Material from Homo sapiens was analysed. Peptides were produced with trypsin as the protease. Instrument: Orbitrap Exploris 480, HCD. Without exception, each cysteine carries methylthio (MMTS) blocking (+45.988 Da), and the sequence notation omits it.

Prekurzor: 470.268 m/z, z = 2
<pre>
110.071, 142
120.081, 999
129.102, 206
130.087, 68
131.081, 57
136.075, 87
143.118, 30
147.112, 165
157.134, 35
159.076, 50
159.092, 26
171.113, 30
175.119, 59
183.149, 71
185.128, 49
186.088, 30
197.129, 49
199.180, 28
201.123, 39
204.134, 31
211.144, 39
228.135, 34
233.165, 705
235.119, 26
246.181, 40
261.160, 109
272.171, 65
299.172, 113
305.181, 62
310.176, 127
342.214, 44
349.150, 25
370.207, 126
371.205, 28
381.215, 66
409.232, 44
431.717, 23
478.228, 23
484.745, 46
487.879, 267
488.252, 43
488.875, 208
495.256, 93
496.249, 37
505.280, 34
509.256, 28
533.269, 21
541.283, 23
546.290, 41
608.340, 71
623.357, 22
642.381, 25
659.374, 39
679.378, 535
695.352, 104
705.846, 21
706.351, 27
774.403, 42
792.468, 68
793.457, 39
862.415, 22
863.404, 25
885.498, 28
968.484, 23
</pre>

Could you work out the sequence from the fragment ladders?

The precursor has m/z 470.268 and charge 2+, which gives a neutral mass of 938.521 Da.

y ions, from the C-terminus, starting at water plus a proton (19.018):
y1 147.112: +128.094 = K
y2 310.176: +163.064 = Y
y3 381.215: +71.039 = A
y4 495.256: +114.041 = N
y5 608.340: +113.084 = L/I
y6 679.378: +71.038 = A
y7 792.468: +113.090 = L/I
Taking the last y ion from MH+ leaves 147.06 = F

The match is FIALNAYK (calculated mass 938.523 Da). The masses do not tell L from I, so that choice is not read from the ladders.

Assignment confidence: very strong, 99%
Ion assignments: 120.081: immonium F; 129.102: y1-H2O; 130.087: y1-NH3; 136.075: immonium Y; 147.112: y1; 157.134: int IA-CO; 185.128: int IA; 186.088: int NA; 228.135: int LN; 233.165: a2; 261.160: b2; 299.172: int ALN; 310.176: y2; 349.150: int NAY; 370.207: int ALNA; 381.215: y3; 478.228: y4-NH3; 495.256: y4; 608.340: y5; 679.378: y6; 792.468: y7